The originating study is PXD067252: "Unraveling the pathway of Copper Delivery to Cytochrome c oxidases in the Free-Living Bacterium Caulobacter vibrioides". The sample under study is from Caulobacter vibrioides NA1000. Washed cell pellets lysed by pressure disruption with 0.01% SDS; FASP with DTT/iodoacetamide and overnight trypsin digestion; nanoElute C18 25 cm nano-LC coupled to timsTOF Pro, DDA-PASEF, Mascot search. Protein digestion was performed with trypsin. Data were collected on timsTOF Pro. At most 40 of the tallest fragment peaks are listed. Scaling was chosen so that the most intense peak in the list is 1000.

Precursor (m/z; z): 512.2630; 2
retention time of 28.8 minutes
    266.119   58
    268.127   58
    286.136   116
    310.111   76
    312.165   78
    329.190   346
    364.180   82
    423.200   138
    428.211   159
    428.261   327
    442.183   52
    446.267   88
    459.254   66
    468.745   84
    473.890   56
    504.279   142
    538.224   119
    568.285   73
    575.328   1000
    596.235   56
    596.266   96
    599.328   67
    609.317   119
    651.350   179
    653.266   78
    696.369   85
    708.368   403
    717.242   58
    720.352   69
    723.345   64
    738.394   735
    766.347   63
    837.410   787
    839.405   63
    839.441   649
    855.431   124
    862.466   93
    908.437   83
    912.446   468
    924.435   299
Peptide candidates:
- SPTYFVPGR	fairly high
Modified residues: none
Calculated mass: 1022.5185 Da
Error: -6.9 ppm
Intensity explained: 45%
Bonds covered: 6 of 8
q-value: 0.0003
From protein: Cyclohexanone monooxygenase (CCNA_01410, A0A0H3C9A6)
Protein's organism: Caulobacter vibrioides
Precursor neutral mass: 1022.511 Da
Residues the ladder does not order: P7-R9
Peaks accounted for: {"329.190": "y3", "428.261": "y4", "575.328": "y5", "738.394": "y6", "839.441": "y7", "468.745": "y8(2+)", "286.136": "b3", "596.266": "b5", "312.165": "y3-17", "268.127": "b3-18"}